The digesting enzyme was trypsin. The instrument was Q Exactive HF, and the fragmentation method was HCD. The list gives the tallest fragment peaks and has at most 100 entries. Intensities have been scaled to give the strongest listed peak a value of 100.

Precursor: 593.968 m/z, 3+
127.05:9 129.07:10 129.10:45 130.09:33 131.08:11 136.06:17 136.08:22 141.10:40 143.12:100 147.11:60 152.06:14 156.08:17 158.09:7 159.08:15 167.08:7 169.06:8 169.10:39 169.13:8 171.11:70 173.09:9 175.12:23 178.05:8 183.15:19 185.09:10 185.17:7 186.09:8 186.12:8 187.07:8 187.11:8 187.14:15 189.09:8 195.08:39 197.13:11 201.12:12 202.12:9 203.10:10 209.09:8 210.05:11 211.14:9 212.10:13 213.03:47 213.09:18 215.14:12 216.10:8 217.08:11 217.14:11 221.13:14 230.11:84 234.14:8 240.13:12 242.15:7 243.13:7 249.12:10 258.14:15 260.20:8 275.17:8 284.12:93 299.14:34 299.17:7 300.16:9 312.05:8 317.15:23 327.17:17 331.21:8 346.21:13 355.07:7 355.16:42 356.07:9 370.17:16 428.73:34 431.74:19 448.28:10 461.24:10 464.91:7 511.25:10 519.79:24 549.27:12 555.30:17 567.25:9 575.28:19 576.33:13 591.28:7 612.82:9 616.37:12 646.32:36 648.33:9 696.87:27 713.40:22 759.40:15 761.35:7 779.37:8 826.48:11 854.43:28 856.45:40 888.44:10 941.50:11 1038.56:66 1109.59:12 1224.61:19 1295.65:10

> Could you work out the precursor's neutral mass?
The value is 1778.882 Da, the product of (m/z − 1.00728) and 3.

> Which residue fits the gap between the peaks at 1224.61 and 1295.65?
The two peaks differ by 71.04; this matches alanine (A), residue mass 71.04.

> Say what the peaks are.
147.11 = y1 +K, 260.20 = y2 +I, 448.28 = y4 +ST, 576.33 = y5 +Q, 713.40 = y6 +H, 826.48 = y7 +I, 941.50 = y8 +D, 1038.56 = y9 +P, 519.79 = y9^2+, 1109.59 = y10 +A, 555.30 = y10^2+, 1224.61 = y11 +D, 612.82 = y11^2+, 1295.65 = y12 +A, 648.33 = y12^2+, 696.87 = y13^2+ +P, 230.11 = b2 +TQ, 317.15 = b3 +S, 129.10 = y1-H2O, 130.09 = y1-NH3, 212.10 = b2-H2O, 213.09 = b2-NH3, 299.14 = b3-H2O, 370.17 = b4-H2O, 202.12 = a2, 240.13 = internal APA, 284.12 = internal PAD, 327.17 = internal SAPA, 355.16 = internal APAD

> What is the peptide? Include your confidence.
TQSAPADAPDIHQSTIK
ID confidence: 99%
Close rivals: none

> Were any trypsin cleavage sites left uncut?
No missed cleavages.